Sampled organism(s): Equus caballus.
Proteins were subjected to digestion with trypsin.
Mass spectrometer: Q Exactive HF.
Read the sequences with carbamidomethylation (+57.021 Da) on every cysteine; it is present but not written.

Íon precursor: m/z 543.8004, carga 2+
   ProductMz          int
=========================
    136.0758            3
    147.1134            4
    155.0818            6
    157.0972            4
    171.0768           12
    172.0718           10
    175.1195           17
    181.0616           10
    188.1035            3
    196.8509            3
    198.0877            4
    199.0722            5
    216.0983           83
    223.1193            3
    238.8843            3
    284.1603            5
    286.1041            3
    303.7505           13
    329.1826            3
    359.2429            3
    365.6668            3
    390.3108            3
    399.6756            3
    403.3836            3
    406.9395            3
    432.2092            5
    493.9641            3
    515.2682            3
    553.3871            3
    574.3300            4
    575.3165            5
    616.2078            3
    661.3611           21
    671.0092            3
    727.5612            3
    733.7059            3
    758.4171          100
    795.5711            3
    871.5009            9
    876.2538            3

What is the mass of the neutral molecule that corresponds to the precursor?
1085.586 Da [(m/z − 1.00728) × 2].

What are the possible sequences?
1) TNLPSNTALR 0.99

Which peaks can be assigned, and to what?
175.1195 is y(1), 188.1035 is a(2), 198.0877 is b(2)-18, 199.0722 is b(2)-17, 216.0983 is b(2), 329.1826 is b(3), 359.2429 is y(3), 574.3300 is y(5), 661.3611 is y(6), 758.4171 is y(7), 871.5009 is y(8)

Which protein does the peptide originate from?
Aldehyde oxidase 1 (LOC100146833, F7CE68), residues 970 to 979 (other genes whose proteins hold it: 5).